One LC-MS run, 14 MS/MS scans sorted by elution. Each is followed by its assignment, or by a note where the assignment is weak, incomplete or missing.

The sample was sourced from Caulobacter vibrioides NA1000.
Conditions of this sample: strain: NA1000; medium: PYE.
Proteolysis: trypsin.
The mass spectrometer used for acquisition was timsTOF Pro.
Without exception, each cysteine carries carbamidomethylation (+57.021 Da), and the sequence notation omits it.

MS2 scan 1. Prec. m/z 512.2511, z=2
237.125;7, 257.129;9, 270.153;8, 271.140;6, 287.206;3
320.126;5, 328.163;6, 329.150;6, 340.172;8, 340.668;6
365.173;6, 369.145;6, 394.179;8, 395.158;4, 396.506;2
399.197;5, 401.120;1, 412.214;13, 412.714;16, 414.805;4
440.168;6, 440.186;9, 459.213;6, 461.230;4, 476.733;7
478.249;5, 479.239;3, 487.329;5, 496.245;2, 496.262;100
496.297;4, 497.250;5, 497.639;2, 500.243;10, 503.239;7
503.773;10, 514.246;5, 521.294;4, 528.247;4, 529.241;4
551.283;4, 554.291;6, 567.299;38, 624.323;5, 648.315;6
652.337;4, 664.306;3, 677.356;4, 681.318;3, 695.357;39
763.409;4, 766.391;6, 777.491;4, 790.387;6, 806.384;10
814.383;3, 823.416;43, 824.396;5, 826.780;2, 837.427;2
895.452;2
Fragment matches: y4 at 496.26 | y8 at 823.42 | y6 at 695.36 | y5 at 567.30 | y8(2+) at 412.21 | y8-17 at 806.38 | y9(2+) at 476.73 | int. GAQA at 328.16 | y7 at 766.39 | int. AQA at 271.14 | y4-18 at 478.25 | y4-17 at 479.24
Match: AEGAQAPSHR
Confidence: confident, 99%
Mods: none
Elemental formula: C41H66N16O15
Monoisotopic mass: 1022.4894 Da
Mass error: -1.7 ppm
Organism: Caulobacter vibrioides
Measured neutral mass: 1022.488 Da

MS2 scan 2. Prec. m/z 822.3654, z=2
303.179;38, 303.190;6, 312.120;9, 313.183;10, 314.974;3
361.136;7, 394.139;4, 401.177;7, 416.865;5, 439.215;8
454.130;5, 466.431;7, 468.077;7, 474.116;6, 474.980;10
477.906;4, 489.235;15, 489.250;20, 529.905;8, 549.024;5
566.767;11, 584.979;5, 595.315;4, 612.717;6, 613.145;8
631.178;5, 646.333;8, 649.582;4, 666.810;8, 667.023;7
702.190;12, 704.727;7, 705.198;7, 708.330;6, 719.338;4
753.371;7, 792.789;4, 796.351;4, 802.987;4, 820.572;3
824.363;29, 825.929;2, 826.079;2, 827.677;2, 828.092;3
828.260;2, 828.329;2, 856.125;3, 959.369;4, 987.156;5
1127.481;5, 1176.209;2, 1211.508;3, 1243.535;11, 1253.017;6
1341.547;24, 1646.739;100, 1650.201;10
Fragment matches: y2 at 303.18 | b12 at 1341.55 | y4 at 489.24 | y9(2+) at 566.77 | b3 at 312.12 | y11(2+) at 666.81 | y3-17 at 401.18 | y6 at 719.34 | b7 at 796.35
Match: (pyro)-QAEAERQETEADQR
Confidence: fairly confident, 90%
Mods: cyclisation to pyroglutamate on the N-terminus
Elemental formula: C64H102N22O29
Monoisotopic mass: 1642.7183 Da
Mass error: -1.3 ppm
Organism: Caulobacter vibrioides
Measured neutral mass: 1642.716 Da

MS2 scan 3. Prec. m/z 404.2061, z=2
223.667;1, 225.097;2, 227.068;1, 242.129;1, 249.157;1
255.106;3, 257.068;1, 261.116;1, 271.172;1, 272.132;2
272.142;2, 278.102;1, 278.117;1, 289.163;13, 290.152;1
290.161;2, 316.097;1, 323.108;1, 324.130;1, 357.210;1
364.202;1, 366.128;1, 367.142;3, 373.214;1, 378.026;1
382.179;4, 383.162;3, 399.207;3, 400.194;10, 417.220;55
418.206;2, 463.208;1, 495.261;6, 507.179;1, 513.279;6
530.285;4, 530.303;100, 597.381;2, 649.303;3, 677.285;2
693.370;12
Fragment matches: y4 at 530.30 | y3 at 417.22 | y2 at 289.16 | y5 at 693.37 | y3-17 at 400.19 | y4-17 at 513.28 | y2-17 at 272.13 | b3 at 278.12
Match: GGYLQNR
Confidence: fairly confident, 90%
Mods: none
Elemental formula: C34H54N12O11
Monoisotopic mass: 806.4035 Da
Mass error: -7.2 ppm
Organism: Caulobacter vibrioides
Measured neutral mass: 806.398 Da

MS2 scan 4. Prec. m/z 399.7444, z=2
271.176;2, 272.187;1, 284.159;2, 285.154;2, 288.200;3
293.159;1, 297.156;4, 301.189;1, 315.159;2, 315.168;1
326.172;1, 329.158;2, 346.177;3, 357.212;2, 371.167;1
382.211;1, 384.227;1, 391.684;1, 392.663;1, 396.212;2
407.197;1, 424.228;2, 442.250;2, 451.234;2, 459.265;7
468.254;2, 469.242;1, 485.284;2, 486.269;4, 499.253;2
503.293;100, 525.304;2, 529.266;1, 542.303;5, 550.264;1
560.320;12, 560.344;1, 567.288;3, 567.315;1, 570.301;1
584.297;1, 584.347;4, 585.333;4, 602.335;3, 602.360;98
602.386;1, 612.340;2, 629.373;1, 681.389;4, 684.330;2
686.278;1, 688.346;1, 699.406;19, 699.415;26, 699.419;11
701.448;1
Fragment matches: y4 at 503.29 | y5 at 602.36 | y6 at 699.42 | y4-17 at 486.27 | int. VSQ-18 at 297.16 | y5-18 at 584.35 | y5-17 at 585.33 | y2 at 288.20 | int. PVSQI at 525.30 | y4-18 at 485.28 | int. PVS at 284.16 | y2-17 at 271.18 | int. VSQ at 315.17
Match: VPVSQIR
Confidence: confident, 99%
Mods: none
Elemental formula: C35H63N11O10
Monoisotopic mass: 797.4759 Da
Mass error: -2.1 ppm
Organism: Caulobacter vibrioides
Measured neutral mass: 797.474 Da

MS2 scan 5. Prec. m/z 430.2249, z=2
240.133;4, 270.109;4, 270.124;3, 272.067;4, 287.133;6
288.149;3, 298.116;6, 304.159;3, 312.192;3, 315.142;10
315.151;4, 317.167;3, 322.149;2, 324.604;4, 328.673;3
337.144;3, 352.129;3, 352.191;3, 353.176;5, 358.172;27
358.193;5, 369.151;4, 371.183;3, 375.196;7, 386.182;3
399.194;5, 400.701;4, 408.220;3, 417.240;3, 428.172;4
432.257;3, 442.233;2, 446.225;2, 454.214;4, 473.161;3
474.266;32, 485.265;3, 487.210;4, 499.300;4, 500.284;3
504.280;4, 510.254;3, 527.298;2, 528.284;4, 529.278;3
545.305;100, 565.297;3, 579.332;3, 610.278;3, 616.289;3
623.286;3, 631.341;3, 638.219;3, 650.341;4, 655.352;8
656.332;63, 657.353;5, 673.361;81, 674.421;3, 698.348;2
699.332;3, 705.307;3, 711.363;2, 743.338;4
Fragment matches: y5 at 545.31 | y6 at 673.36 | y6-17 at 656.33 | y4 at 474.27 | y3-17 at 358.17 | b2 at 315.14 | y6-18 at 655.35 | y3 at 375.20 | b2-17 at 298.12 | y2-17 at 287.13 | a3 at 358.19 | b3-17 at 369.15 | y5-17 at 528.28 | y2 at 304.16 | b3 at 386.18 | y6-17(2+) at 328.67 | y5-18 at 527.30
Match: WQAVAER
Confidence: confident, 99%
Mods: none
Elemental formula: C38H58N12O11
Monoisotopic mass: 858.4348 Da
Mass error: +0.5 ppm
Organism: Caulobacter vibrioides
Measured neutral mass: 858.435 Da

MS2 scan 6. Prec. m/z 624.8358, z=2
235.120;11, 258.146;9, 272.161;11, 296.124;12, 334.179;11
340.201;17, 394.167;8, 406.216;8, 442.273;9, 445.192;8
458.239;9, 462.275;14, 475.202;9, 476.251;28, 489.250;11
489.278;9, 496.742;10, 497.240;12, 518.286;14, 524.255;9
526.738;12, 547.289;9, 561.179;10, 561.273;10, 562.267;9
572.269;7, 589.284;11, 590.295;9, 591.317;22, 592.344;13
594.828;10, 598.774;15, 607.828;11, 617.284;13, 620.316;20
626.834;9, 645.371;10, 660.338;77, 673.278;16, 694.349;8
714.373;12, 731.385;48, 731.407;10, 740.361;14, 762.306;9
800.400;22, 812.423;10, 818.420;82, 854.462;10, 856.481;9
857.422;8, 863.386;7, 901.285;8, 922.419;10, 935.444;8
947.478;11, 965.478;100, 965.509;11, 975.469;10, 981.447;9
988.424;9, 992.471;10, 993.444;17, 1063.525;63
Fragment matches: y10 at 965.48 | y9 at 818.42 | y7 at 660.34 | y8 at 731.39 | y9-18 at 800.40 | int. VFS at 334.18 | y10-18 at 947.48 | y11-17(2+) at 524.26 | y6-17 at 572.27
Match: AIVFSAAGTAGQR
Confidence: fairly confident, 90%
Mods: none
Elemental formula: C54H89N17O17
Monoisotopic mass: 1247.6622 Da
Mass error: -4.2 ppm
Organism: Caulobacter vibrioides
Measured neutral mass: 1247.657 Da

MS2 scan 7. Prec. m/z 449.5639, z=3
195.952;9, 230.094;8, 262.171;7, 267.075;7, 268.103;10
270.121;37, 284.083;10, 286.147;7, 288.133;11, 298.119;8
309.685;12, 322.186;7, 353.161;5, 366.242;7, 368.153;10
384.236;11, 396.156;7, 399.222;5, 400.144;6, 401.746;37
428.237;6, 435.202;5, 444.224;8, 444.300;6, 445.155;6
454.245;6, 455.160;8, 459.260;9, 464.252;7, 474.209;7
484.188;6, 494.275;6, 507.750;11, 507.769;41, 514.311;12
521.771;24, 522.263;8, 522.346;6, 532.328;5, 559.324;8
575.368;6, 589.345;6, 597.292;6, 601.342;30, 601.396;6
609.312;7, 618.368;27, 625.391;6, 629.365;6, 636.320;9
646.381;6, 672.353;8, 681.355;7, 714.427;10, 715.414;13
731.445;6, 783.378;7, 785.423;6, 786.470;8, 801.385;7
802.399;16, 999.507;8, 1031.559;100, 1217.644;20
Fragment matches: y9 at 1031.56 | y9-17(2+) at 507.77 | y7(2+) at 401.75 | y5-17 at 601.34 | y5 at 618.37 | y10 at 1217.64 | y5(2+) at 309.69 | y4-17 at 514.31 | a2 at 288.13 | y6-17 at 714.43 | y8(2+) at 459.26 | b2-18 at 298.12 | y10(2+) at 609.31 | y3 at 444.30 | y6 at 731.45
Match: EWNDAISSIRR
Confidence: confident, 99%
Mods: none
Elemental formula: C57H91N19O19
Monoisotopic mass: 1345.6739 Da
Mass error: -3.0 ppm
Organism: Caulobacter vibrioides
Measured neutral mass: 1345.670 Da

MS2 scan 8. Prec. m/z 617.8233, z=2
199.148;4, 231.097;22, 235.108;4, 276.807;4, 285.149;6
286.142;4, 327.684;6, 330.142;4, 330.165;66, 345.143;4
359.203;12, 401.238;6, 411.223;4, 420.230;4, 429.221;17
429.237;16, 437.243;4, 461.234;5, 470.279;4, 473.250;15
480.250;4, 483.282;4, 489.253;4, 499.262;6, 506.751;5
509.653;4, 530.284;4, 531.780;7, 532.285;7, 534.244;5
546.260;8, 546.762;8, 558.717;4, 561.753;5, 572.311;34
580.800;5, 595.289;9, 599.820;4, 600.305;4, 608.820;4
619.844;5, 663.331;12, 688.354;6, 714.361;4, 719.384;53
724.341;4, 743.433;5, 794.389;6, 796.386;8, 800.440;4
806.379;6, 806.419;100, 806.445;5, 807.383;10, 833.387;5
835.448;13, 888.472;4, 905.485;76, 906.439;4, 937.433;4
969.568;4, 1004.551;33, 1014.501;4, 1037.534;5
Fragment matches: y7 at 806.42 | y8 at 905.49 | b3 at 330.17 | y6 at 719.38 | y5 at 572.31 | y9 at 1004.55 | b2 at 231.10 | b4 at 429.24 | y4 at 473.25 | b6 at 663.33 | y3 at 359.20 | a4 at 401.24 | b4-18 at 411.22 | y8-17 at 888.47 | prec-18(2+) at 608.82 | int. SF at 235.11
Match: TEVVSFVNPSR
Confidence: confident, 99%
Mods: none
Elemental formula: C54H87N15O18
Monoisotopic mass: 1233.6354 Da
Mass error: -2.7 ppm
Organism: Caulobacter vibrioides
Measured neutral mass: 1233.632 Da

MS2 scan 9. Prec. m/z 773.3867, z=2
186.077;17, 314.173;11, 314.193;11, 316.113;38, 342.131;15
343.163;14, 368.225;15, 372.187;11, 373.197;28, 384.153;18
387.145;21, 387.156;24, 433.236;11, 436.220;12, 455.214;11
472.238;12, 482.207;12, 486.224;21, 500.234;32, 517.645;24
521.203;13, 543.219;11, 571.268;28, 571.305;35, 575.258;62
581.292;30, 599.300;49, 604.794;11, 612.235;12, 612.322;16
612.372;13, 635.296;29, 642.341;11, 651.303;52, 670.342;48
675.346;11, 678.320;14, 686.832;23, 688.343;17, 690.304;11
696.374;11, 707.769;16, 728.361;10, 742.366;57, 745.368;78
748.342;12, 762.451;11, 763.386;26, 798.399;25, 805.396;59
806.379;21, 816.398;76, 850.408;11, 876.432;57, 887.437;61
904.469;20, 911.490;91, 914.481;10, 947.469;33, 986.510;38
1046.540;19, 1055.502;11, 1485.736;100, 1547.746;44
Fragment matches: y6 at 805.40 | y7 at 876.43 | b5 at 599.30 | b6 at 670.34 | a5 at 571.31 | y8 at 947.47 | b5-18 at 581.29 | a6 at 642.34 | y3-17 at 372.19
Match: QDLELAAREMVDR
Confidence: fairly confident, 90%
Mods: none
Elemental formula: C63H108N20O23S
Monoisotopic mass: 1544.7617 Da
Mass error: -1.8 ppm
Measured neutral mass: 1544.759 Da

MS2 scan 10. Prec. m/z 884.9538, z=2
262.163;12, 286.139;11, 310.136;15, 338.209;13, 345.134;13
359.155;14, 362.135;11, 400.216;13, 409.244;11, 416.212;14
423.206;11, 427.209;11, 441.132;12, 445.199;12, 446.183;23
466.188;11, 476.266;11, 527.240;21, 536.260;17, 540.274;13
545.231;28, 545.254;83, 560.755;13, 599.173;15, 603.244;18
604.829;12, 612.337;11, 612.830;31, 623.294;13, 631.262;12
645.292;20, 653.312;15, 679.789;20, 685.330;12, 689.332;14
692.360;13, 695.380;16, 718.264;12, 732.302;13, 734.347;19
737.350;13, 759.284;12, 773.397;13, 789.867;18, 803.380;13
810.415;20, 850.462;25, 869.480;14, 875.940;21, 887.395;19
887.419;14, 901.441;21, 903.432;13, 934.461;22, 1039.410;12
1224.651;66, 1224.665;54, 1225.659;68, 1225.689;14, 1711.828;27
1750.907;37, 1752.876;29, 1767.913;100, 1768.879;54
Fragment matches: b6 at 545.25 | y11 M+1 at 1225.66 | y11 at 1224.67 | y11(2+) at 612.83 | b9-18 at 850.46 | b6-18 at 527.24 | prec-18(2+) at 875.94 | y8 at 901.44
Match: GSAVETPLIESPALNDR
Confidence: tentative, 60%
Measured neutral mass: 1767.893 Da

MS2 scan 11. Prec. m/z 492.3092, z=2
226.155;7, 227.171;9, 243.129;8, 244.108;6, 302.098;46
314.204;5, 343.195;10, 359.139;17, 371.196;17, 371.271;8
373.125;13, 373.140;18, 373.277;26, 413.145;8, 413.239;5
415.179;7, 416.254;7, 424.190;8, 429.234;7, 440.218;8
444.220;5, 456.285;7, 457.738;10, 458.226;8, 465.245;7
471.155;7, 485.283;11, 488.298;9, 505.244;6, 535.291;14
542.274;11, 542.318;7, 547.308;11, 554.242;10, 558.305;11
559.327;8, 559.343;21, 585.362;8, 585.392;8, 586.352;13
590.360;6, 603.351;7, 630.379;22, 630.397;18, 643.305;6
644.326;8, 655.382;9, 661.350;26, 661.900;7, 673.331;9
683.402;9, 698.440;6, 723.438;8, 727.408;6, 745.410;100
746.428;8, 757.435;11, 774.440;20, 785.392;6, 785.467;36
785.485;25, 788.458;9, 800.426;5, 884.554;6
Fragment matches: y7 at 785.49 | y5 at 585.36 | y2-18 at 226.16 | y8 at 884.55 | y6 at 698.44
Match: VVSLLIDPK
Confidence: fairly confident, 90%
Mods: none
Elemental formula: C46H82N10O13
Monoisotopic mass: 982.6063 Da
Mass error: -2.5 ppm
Organism: Caulobacter vibrioides
Measured neutral mass: 982.604 Da

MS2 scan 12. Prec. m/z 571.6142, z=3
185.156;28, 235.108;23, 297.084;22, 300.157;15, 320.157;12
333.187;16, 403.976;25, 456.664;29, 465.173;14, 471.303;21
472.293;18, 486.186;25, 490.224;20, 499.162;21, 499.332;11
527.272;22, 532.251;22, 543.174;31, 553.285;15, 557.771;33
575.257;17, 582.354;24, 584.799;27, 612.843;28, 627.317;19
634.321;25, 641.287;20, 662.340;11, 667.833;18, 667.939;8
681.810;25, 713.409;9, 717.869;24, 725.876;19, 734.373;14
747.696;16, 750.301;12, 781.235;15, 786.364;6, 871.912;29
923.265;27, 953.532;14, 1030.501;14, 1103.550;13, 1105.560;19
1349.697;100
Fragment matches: y11 at 1349.70 | a2 at 235.11 | y4 at 471.30 | y12(2+) at 725.88 | y9 at 1103.55 | y6 at 713.41
Match: DFTFVNFENQAKPR
Confidence: fairly confident, 90%
Mods: none
Elemental formula: C78H113N21O23
Monoisotopic mass: 1711.8318 Da
Mass error: -6.4 ppm
Organism: Caulobacter vibrioides
Measured neutral mass: 1711.821 Da

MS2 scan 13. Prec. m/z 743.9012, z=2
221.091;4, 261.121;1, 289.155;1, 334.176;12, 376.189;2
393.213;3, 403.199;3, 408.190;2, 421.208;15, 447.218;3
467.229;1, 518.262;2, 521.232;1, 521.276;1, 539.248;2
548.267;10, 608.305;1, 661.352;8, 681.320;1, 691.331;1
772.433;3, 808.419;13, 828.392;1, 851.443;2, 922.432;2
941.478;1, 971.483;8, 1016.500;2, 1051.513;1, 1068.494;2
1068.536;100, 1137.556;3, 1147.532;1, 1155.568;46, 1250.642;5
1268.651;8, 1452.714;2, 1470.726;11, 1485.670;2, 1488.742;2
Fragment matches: y8 at 772.43 | y10 at 1016.50 | y11 at 1147.53
Match: LIIMDEPTAALSGR
Confidence: tentative, 60%
Measured neutral mass: 1485.788 Da
Looks chimeric with: GYLSPYFITNADK (2+, m/z 744.87): b2 at 221.09 | b3 at 334.18 | b4 at 421.21 | y4 at 447.22 | b5 at 518.26 | y5 at 548.27 | y6 at 661.35 | b6 at 681.32 | y7 at 808.42 | b7 at 828.39 | b8 at 941.48 | y8 at 971.48 | y9 at 1068.54 | y10 at 1155.57 | y11 at 1268.65

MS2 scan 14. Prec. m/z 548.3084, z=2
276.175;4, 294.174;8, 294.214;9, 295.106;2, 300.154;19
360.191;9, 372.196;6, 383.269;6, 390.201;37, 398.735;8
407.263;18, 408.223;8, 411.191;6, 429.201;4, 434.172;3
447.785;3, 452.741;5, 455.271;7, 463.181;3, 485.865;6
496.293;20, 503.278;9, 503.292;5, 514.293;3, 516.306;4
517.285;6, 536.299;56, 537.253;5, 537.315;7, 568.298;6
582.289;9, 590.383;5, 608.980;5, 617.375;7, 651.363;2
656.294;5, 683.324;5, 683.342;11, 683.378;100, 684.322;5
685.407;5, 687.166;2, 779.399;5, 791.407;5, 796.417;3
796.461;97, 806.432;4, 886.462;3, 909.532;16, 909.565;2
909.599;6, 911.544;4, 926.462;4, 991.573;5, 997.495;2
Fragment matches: y5 at 683.38 | y6 at 796.46 | y4 at 536.30 | int. LFE at 390.20 | b3 at 300.15 | y3 at 407.26 | y7 at 909.53 | y6(2+) at 398.74 | y7(2+) at 455.27
Match: DALLFEIFK
Confidence: confident, 99%
Mods: none
Elemental formula: C54H82N10O14
Monoisotopic mass: 1094.6012 Da
Mass error: +1.0 ppm
Organism: Caulobacter vibrioides
Measured neutral mass: 1094.602 Da